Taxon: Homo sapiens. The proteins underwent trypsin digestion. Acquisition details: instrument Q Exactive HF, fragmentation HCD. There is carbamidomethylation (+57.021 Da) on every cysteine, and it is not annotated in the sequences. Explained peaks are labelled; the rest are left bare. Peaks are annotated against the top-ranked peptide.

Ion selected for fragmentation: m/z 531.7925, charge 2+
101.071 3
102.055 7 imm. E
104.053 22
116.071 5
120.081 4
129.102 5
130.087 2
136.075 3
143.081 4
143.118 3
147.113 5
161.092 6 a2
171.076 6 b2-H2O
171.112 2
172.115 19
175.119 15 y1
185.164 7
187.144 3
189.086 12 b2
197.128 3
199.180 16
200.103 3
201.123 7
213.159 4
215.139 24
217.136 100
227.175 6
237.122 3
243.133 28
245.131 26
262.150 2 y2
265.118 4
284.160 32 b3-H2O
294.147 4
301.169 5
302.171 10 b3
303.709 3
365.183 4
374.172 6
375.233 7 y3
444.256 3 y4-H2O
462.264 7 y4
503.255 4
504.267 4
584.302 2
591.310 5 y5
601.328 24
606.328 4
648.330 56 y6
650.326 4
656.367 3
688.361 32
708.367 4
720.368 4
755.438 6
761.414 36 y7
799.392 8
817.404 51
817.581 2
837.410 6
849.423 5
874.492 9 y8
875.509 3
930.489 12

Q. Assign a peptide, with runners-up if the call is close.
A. STIIGESISR (99%)